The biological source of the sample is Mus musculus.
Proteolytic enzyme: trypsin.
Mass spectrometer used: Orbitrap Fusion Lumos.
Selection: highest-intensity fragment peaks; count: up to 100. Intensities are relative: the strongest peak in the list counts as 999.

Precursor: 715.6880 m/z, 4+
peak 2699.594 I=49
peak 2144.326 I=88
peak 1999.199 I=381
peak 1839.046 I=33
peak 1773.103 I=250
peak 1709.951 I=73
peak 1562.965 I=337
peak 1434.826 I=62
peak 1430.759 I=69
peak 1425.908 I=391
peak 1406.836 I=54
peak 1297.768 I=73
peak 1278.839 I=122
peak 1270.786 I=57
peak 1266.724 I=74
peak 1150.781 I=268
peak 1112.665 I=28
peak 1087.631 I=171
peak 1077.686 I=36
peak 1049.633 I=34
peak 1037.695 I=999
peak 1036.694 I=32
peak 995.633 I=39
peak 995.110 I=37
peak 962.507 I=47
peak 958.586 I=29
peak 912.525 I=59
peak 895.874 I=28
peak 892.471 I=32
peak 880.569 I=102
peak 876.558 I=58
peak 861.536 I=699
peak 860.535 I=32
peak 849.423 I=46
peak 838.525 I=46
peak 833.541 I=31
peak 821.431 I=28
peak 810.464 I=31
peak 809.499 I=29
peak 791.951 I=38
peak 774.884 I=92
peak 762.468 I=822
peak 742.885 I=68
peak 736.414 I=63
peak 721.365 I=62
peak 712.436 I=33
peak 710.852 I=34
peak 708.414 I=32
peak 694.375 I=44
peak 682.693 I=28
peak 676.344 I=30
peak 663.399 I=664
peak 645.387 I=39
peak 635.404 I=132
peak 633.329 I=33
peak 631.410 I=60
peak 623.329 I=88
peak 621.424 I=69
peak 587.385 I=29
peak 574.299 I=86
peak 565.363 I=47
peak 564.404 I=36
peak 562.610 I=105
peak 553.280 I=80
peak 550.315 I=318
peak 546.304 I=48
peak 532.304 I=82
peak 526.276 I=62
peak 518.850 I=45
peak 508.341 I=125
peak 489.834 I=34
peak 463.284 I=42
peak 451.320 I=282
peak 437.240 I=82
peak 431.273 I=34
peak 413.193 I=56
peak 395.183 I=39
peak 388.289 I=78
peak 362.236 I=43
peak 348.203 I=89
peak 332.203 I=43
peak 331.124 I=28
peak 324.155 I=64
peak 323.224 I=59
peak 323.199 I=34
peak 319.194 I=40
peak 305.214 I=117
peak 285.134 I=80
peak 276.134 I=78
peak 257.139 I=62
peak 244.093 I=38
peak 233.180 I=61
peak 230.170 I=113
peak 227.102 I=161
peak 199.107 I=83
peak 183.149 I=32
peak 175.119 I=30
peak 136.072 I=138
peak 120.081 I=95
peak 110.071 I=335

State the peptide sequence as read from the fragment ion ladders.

The precursor's neutral mass is 2858.723 Da, given m/z 715.6880 and charge 4+.

For the y series, read from the C-terminus and start from water plus a proton (19.018):
y1 451.320: +432.302 = K(+304.21)
y? 1037.695: +586.375 = an unassigned stretch
y? 1150.781: +113.086 = L/I
y? 1278.839: +128.058 = Q
y? 1425.908: +147.069 = F
y? 1562.965: +137.057 = H
y? 1773.103: +210.138 = a gap that could be L/I + P
y? 1999.199: +226.096 = a gap that could be E + P
Last y -> MH+ (whole peptide): 860.53 = an unassigned stretch

b series from the N-terminal end, starting value H+ (1.007):
b1 362.236: +361.229 = G with the terminal +304.21
b2 463.284: +101.048 = T
b3 550.315: +87.031 = S
b4 663.399: +113.084 = L/I
b5 762.468: +99.069 = V
b6 861.536: +99.068 = V
b7 958.586: +97.050 = P
b8 1087.631: +129.045 = E
b10 1297.768: +210.137 = a gap that could be L/I + P
b11 1434.826: +137.058 = H
b13 1709.951: +275.125 = a gap that could be F + Q

That gives [TMTpro]-GTSLVVPE{210.137}HFQL{586.375}K[TMTpro]; these steps do not settle the rest. Mass does not tell L from I, so L stands for either.

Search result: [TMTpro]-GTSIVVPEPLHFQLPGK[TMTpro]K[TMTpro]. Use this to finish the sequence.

210.137: PL, 210.137 by calculation
586.375: PGK[TMTpro], 586.376 by calculation
Total: 2858.720 Da calculated, 2858.723 Da from the precursor.

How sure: 0.98
Annotated peaks:
110.07	H immonium
120.08	F immonium
199.11	PE-CO internal
227.10	PE internal
257.14	HF-CO internal
276.13	FQ internal
285.13	HF internal
305.21	cleaved tag
324.16	PEP internal
348.20	PLH internal
362.24	b1
413.19	HFQ internal
437.24	PEPL internal
451.32	y1
463.28	b2
526.28	LHFQ internal
532.30	b3-H2O
550.32	b3
574.30	PEPLH internal
587.39	PGK[TMTpro] internal
623.33	PLHFQ internal
631.41	y6-NH3(2+)
635.40	a4
645.39	b4-H2O
663.40	b4
721.37	PEPLHF internal
736.41	PLHFQL internal
762.47	b5
833.54	a6
838.53	y9(2+)
861.54	b6
958.59	b7
1037.70	y4
1049.63	y13(2+)
1087.63	b8
1150.78	y5
1278.84	y6
1297.77	b10
1406.84	a11
1425.91	y7
1434.83	b11
1562.97	y8
1709.95	b13
1773.10	y10
1999.20	y12